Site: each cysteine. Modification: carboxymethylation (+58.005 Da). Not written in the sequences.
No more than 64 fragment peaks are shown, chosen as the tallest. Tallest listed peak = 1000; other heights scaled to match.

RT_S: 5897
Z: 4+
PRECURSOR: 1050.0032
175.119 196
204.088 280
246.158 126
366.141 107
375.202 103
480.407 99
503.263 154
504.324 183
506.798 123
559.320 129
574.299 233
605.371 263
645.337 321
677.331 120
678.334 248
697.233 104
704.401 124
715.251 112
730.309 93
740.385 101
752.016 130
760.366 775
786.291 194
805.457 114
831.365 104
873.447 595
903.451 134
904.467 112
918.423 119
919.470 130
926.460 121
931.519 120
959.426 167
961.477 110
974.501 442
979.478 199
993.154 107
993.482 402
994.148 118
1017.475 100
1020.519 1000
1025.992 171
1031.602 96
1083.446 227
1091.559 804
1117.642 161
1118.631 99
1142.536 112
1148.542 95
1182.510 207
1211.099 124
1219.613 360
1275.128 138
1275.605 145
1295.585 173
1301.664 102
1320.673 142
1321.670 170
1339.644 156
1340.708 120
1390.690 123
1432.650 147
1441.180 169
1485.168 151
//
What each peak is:
| m/z | ion |
|---|---|
| 175.12 | y1 |
| 246.16 | y2 |
| 375.20 | y3 |
| 503.26 | y4 |
| 574.30 | y5 |
| 645.34 | y6 |
| 760.37 | y7 |
| 873.45 | y8 |
| 1020.52 | y9 |
| 1091.56 | y10 |
| 1219.61 | y11 |
| 1320.67 | y12 |
| 704.40 | b7 |
| 805.46 | b8 |
| 504.32 | PPPLV internal |
| 605.37 | PPPLVT internal |
| 730.31 | PPYDEQ internal |
| 1321.67 | y12 iso1 |
Best match: EAPPPLVTPQTVSPTEEDKMPPYDEQTQAFIDAAQEAR
Estimated probability: 90%
Also possible: none
Modified residues: none; Bond coverage: 14 of 37; Observed mass: 4195.984 Da; Stretches of unproven order: E1-V7, P9-Q26

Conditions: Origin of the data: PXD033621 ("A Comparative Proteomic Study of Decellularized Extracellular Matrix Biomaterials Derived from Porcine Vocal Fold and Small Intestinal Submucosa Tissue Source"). Organism(s): Sus scrofa. Recorded for this sample: material: vocal fold; treatment: decellularized. Protease used: trypsin. Instrument = Orbitrap Fusion.